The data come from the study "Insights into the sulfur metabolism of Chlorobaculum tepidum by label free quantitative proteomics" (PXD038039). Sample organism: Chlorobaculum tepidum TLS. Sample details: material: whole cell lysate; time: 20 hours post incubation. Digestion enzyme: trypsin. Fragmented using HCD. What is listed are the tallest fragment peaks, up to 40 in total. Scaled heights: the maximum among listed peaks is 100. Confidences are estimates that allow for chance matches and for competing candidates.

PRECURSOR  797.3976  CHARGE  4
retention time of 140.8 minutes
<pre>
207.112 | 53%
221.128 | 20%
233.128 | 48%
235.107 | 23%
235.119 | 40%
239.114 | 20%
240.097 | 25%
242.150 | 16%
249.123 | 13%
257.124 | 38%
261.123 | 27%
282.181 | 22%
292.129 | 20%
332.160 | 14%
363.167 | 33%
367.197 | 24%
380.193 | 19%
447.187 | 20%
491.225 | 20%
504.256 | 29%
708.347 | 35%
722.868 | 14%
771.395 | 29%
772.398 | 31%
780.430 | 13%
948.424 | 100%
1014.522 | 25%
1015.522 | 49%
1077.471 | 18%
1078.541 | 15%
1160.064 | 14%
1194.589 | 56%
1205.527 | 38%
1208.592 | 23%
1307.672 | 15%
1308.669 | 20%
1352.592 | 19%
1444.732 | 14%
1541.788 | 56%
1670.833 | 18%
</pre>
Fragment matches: 367.197 is y3 +YGK | 504.256 is y4 +H | 708.347 is y6 +GF | 1194.589 is y11 | 1307.672 is y12 +I | 1444.732 is y13 +H | 722.868 is y13++ | 1541.788 is y14 +P | 771.395 is y14++ | 1670.833 is y15 +E | 235.107 is b2 +AY | 363.167 is b3 +Q | 491.225 is b4 +Q | 772.398 is b7 +PAL | 207.112 is a2 | 233.128 is internal-PY-CO | 235.119 is internal-PH | 257.124 is internal-QQ | 261.123 is internal-PY | 282.181 is internal-PAL | 292.129 is internal-YQ | 332.160 is internal-PYA | 447.187 is internal-PYAD | 1308.669 is y12 isotope
Interpretation: AYQQPALPYADNALEPHISANTIGFHYGK
Match confidence: strong
Modified residues: none
Theoretical neutral mass: 3185.5570 Da
Precursor error: +1.3 ppm
Share of listed intensity explained: 62%
Source protein: Superoxide dismutase (sodB, Q8KD44)
Position in protein: 2-30
Measured neutral mass: 3185.561 Da